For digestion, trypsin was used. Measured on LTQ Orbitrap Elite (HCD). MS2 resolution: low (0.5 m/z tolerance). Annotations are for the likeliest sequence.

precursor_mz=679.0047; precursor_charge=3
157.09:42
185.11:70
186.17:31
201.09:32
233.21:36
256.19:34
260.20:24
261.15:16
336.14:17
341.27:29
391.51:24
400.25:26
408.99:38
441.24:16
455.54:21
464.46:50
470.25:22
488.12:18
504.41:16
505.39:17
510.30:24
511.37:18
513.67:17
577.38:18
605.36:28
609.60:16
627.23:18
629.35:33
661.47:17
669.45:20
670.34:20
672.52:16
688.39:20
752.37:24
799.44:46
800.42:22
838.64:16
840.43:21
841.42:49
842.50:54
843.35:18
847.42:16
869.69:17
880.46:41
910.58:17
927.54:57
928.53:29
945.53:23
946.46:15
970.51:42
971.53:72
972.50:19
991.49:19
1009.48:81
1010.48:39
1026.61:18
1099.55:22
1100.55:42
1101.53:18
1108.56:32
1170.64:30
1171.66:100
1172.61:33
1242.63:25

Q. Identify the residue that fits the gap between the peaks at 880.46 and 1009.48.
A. The gap amounts to 129.02; the matching residue is glutamate (E) at residue mass 129.04.

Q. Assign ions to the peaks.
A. 260.20 y2+, 504.41 y4+, 605.36 y5+, 752.37 y6+, 880.46 y7+, 1009.48 y8+, 1108.56 y9+, 341.27 b3+, 470.25 b4+, 336.14 b6++, 799.44 b7+, 400.25 b7++, 927.54 b8+, 464.46 b8++, 1026.61 b9+, 513.67 b9++, 991.49 y8-H2O+, 800.42 b7+ iso1, 928.53 b8+ iso1, 1010.48 y8+ iso1

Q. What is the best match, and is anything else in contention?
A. KVIENSQQVEQM[+15.9949]TEDLK - secure, 99%